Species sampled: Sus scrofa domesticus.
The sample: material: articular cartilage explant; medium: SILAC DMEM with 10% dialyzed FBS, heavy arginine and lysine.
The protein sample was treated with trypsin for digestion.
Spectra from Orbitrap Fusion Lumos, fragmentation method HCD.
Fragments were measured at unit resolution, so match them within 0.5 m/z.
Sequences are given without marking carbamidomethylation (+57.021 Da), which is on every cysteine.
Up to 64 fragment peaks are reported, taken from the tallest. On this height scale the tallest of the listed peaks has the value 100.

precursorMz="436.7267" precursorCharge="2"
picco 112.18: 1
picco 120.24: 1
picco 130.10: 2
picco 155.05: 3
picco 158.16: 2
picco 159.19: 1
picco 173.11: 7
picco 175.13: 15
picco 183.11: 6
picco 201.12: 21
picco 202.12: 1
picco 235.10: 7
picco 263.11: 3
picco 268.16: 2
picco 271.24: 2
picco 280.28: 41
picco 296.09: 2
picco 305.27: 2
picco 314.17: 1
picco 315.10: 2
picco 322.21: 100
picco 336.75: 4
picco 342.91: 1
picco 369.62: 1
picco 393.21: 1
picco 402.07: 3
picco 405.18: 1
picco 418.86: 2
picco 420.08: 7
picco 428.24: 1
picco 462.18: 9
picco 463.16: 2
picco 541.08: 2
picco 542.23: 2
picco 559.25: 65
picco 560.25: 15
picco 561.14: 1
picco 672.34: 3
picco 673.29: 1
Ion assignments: 175.13 = y1 +R, 462.18 = y4 +GTE, 559.25 = y5 +P, 280.28 = y5^2, 672.34 = y6 +L, 336.75 = y6^2, 201.12 = b2 +EA, 158.16 = y1-NH3, 542.23 = y5-NH3, 183.11 = b2-H2O, 173.11 = a2, 463.16 = y4 M+1, 560.25 = y5 M+1, 673.29 = y6 M+1
Peptide candidates:
  EALPGTER, confident
Error: -1.3 ppm | Share of listed intensity explained: 56% | Backbone bonds with an ion: 4 of 7 | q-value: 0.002